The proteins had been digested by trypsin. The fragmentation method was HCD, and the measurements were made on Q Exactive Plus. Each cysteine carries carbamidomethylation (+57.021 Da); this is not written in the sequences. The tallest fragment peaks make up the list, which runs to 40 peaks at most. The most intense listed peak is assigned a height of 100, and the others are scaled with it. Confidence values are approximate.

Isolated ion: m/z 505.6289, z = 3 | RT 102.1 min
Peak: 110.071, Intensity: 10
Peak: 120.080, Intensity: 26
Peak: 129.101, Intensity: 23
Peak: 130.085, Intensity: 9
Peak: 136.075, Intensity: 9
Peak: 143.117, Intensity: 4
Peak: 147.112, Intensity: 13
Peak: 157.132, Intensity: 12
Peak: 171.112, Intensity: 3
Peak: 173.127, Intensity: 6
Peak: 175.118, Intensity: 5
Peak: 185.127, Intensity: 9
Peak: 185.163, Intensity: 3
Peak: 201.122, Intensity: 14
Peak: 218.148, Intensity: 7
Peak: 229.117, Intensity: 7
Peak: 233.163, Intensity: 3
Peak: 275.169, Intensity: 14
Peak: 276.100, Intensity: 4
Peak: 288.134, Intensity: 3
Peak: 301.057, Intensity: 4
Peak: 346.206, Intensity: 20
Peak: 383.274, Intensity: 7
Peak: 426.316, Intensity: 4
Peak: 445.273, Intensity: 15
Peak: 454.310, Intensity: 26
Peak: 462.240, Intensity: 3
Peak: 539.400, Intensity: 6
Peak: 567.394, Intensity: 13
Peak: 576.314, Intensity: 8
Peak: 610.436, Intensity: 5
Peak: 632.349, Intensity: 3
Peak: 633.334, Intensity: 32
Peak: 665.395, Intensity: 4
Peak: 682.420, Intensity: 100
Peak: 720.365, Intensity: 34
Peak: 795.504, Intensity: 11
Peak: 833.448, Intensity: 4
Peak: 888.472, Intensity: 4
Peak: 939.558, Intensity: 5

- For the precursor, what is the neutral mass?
  1513.865 Da, found by subtracting 1.00728 from the m/z and multiplying the difference by 3.

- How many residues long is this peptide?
  Residues: 15.

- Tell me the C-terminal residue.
  Lysine (K)

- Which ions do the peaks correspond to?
  - y1-H2O, 129.101
- y1-NH3, 130.085
- int VA-CO, 143.117
- y1, 147.112
- int IA-CO, 157.132
- int VA, 171.112
- int IA, 185.127
- y2-NH3, 201.122
- y2, 218.148
- int LD, 229.117
- y3, 275.169
- int SGM, 276.100
- int GMV, 288.134
- y4, 346.206
- b3, 383.274
- a4, 426.316
- y5, 445.273
- b4, 454.310
- a5, 539.400
- b5, 567.394
- y6, 576.314
- y7, 633.334
- b6-NH3, 665.395
- b6, 682.420
- y8, 720.365
- b7, 795.504
- y9, 833.448
- b9, 939.558

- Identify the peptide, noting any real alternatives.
  RLIALDLSGMVAGAK
Reliability: 0.99

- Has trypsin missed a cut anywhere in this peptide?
  1; cleavage was missed after R1.

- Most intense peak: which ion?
  The peak at m/z 682.420 is assigned to b6, which represents the first 6 residues (RLIALD), charge 1+.

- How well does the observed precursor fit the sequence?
  The mass error is -0.1 ppm, as the calculated m/z is 505.6290.

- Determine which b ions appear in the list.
  b3, b4, b5, b6, b7 and b9.